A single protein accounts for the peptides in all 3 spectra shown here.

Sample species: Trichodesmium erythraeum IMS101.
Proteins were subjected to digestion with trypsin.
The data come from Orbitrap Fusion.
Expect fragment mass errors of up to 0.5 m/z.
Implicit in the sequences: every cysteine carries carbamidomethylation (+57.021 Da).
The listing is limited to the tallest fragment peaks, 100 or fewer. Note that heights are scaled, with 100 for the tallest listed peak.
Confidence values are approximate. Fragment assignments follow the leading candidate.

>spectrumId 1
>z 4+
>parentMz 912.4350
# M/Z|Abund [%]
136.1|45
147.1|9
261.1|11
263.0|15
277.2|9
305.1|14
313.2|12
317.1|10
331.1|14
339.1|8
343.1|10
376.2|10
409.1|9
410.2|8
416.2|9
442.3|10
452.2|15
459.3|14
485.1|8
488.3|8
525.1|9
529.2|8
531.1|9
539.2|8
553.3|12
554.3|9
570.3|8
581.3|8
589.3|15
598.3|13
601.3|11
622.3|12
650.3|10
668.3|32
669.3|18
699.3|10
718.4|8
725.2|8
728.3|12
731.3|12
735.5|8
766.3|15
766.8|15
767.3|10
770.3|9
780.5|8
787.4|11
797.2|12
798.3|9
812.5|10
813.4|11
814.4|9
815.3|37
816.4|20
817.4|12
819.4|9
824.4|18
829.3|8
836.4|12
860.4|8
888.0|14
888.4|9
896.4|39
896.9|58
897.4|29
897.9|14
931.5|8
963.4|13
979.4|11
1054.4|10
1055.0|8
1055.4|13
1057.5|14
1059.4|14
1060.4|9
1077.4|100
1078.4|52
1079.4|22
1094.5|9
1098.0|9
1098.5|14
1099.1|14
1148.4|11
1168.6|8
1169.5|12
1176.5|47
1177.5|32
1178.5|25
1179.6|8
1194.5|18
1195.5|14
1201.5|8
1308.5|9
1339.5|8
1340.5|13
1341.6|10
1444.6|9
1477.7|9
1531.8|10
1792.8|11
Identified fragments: b9+ = 1077.4 | y15++ = 896.9 | b9+ isotope = 1078.4 | b10+ = 1176.5 | immonium Y = 136.1 | b7+ = 815.3 | b6+ = 668.3 | b10+ isotope = 1177.5 | b7+ isotope = 816.4 | b6+ isotope = 669.3 | y10+ = 1194.5 | y13++ = 766.3 | b4+ = 452.2 | y10+ isotope = 1195.5 | y19++ = 1098.5 | b9-H2O+ = 1059.4 | y4+ = 459.3 | y3+ = 331.1 | y15+++ or y10++ = 598.3 | y3-H2O+ = 313.2 | y5+ = 622.3 | b5+ = 553.3 | y8+ = 979.4 | a7+ = 787.4 | y18++ = 1054.4 | y4-NH3+ = 442.3 | y13+ = 1531.8 | b6-H2O+ or y17+++ = 650.3 | y12+ = 1444.6 | y1+ = 147.1 | b13++ or y20+++ = 770.3 | b5++ = 277.2 | y6+ = 735.5 | b9++ = 539.2 | b11+ = 1339.5 | y6-NH3+ = 718.4 | b3+ = 339.1
Proposed peptide: HSNITDFFDVYLSCGVPYSHLTNDELYQAIK, probability 0.99

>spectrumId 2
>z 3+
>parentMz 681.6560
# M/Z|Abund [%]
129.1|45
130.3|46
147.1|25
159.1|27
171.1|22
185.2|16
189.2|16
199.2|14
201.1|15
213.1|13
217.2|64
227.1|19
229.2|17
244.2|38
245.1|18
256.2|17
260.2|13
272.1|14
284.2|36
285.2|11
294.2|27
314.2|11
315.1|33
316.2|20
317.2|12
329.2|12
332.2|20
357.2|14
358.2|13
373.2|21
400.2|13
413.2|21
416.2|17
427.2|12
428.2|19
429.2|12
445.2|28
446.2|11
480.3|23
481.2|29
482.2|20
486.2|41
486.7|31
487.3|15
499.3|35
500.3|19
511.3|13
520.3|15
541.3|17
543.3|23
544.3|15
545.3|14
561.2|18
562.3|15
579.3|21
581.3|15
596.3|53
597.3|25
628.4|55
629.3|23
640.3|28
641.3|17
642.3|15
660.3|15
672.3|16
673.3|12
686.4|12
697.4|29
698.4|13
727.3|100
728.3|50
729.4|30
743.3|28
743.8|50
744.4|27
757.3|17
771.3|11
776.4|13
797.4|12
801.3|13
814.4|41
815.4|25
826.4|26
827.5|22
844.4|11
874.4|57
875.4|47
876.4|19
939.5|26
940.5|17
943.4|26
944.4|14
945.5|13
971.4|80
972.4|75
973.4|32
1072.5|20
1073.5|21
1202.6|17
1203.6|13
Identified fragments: y6+ = 727.3 | y8+ = 971.4 | y7+ = 874.4 | b6+ = 628.4 | y6+ isotope = 728.3 | y1-H2O+ = 129.1 | b7+ = 814.4 | y8++ = 486.2 | a3+ = 244.2 | b5+ = 499.3 | b6++ = 315.1 | y5+ = 640.3 | immonium W = 159.1 | y2+ = 294.2 | b8+ = 943.4 | y1+ = 147.1 | b7+ isotope = 815.4 | y4+ = 480.3 | b6+ isotope = 629.3 | b9+ = 1072.5 | b8+ isotope = 944.4 | b3+ = 272.1 | b4+ = 400.2 | b7-NH3+ = 797.4
Proposed peptide: DGVKVEWEEPFSCSVFK, probability 0.99

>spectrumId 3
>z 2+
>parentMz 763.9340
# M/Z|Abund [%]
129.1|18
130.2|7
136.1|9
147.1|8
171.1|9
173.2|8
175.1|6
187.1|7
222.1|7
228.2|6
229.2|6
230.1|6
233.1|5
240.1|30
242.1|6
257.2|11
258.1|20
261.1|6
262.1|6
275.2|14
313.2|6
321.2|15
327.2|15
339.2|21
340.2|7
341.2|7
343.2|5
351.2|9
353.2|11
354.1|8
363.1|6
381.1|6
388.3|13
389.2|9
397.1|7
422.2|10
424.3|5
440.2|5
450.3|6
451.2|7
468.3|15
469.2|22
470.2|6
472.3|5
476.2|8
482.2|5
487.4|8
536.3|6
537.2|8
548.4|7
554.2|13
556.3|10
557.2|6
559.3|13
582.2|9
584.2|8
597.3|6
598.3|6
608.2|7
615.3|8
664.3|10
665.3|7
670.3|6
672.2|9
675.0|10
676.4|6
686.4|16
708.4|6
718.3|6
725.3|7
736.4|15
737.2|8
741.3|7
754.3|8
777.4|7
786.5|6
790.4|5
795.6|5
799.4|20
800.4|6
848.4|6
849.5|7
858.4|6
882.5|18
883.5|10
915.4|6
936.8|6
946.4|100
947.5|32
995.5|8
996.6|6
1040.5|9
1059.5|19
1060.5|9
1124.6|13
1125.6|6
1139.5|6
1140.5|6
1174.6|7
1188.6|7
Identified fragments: y8+ = 946.4 | y8+ isotope = 947.5 | b2+ = 240.1 | y4-H2O+ = 469.2 | b3+ = 339.2 | y2-NH3+ = 258.1 | y7+ = 799.4 | y9+ = 1059.5 | y1-H2O+ = 129.1 | y6+ = 686.4 | b3-H2O+ = 321.2 | b4+ = 468.3 | y2+ = 275.2 | y3+ = 388.3 | y2-H2O+ = 257.2 | y9+ isotope = 1060.5 | b9+ = 1040.5 | y5+ = 615.3 | y1+ = 147.1 | y4+ = 487.4 | b2-H2O+ = 222.1 | b4-NH3+ = 451.2 | y10+ = 1188.6 | y7+ isotope = 800.4 | y12++ = 708.4 | b4-H2O+ = 450.3 | b10+ = 1139.5 | a4+ = 440.2
Proposed peptide: [Gln->pyro-Glu]-QKVELM[Oxidation]LAQVLQK, probability 0.99

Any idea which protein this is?
Methyltransferase type 12 (Tery_1776, Q114N9).

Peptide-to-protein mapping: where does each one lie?
DGVKVEWEEPFSCSVFK (28-44), HSNITDFFDVYLSCGVPYSHLTNDELYQAIK (123-153), QKVELMLAQVLQK (349-361).

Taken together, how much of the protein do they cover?
16% coverage, from 61 of 389 residues.